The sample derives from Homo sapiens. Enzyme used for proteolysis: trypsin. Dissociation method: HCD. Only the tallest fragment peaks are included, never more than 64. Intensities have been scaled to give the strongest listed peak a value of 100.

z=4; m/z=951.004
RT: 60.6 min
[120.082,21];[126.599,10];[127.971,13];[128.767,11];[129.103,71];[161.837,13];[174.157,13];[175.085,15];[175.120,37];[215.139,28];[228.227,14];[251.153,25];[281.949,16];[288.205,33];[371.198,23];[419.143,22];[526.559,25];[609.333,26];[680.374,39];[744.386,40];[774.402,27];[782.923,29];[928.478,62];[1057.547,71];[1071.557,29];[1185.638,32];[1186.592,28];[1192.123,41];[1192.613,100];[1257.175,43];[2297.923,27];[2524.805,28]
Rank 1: ITDSDVKGDLFVKELFWMLHLQKETFATYVAR
Probability: 90%
Modified residues: none
Calculated mass: 3799.9648 Da
Intensity explained: 45%
Protein match: Izumo sperm-egg fusion protein 1 (IZUMO1, Q8IYV9)
Residues: 97-128
Organism: Homo sapiens
Measured neutral mass: 3799.987 Da
Annotated peaks: y(9) (1057.547) | y(8) (928.478) | y(19)²⁺ (1192.123) | y(6) (680.374) | y(1) (175.120) | y(10) (1185.638) | b(2) (215.139) | b(14)²⁺ (774.402) | y(5) (609.333) | int(LH) (251.153) | b(7)-H2O²⁺ (371.198) | int(TDSD) (419.143) | Imm-F (120.082)